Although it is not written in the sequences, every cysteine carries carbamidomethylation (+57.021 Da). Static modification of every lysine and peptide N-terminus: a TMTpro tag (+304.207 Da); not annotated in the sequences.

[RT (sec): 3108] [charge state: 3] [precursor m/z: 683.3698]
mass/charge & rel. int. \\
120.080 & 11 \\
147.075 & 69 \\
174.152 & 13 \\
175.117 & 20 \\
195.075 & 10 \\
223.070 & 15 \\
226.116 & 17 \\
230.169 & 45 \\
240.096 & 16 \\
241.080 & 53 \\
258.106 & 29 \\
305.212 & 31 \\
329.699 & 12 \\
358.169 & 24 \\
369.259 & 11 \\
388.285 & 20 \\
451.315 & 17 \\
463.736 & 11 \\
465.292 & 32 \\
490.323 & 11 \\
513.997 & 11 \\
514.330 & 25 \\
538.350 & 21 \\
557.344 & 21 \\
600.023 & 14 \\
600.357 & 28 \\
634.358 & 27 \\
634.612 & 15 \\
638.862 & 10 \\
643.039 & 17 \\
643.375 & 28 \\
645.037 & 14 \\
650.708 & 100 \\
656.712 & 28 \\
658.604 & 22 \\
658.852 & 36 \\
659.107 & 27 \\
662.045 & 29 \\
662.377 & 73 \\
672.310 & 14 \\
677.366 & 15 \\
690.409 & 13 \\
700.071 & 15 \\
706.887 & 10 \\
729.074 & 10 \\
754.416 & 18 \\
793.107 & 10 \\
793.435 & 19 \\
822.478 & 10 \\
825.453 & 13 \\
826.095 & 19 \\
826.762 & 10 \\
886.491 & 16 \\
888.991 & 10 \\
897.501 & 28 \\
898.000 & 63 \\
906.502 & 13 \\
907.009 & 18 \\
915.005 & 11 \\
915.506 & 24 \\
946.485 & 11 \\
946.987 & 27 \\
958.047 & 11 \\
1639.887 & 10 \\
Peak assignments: 538.350 y2 | 754.416 y4 | 825.453 y5 | 463.736 b5²⁺ | 329.699 b3-H3PO4²⁺ | 706.887 b11-H3PO4²⁺ | 650.708 prec-H3PO4³⁺ | 677.366 prec-H2O³⁺ | 305.212 cleaved tag
Sequence: QRS[Phospho]LGPSLATDKS - strong
PTMs: phosphorylation on S3 | Molecular formula: C72[13C]14H149N20[15N]4O30P | Matched intensity: 16% | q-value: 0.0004 | Taxon: Homo sapiens | Measured neutral mass: 2047.088 Da | Order not shown by the fragments: Q1-G5, P6-L8, T10-D11, K12-S13

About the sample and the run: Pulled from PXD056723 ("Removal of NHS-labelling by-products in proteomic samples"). Organisms in this study: Homo sapiens and Bos taurus. The study develops a post-labelling treatment to reverse over-labelling of serine, threonine and tyrosine residues by NHS-ester isobaric (TMT) reagents, aiming to improve identification and quantitation. A BSA/casein digest was treated with methanol, ammonium hydroxide, hydroxylamine or methylamine, and TMTpro-labelled Expi293 human cell peptides were quenched with Tris, hydroxylamine or methylamine, then pooled and phospho-enriched to test compatibility with phosphopeptides. Recorded for this sample: strain: Expi293; material: cell line tryptic peptides; treatment: pooled quench conditions; extract: phosphopeptide enriched (Zr IMAC); pooled channels: Tris, hydroxylamine, methylamine quench. The proteins were cleaved with trypsin. Precursors were fragmented using HCD; instrument: Orbitrap Ascend.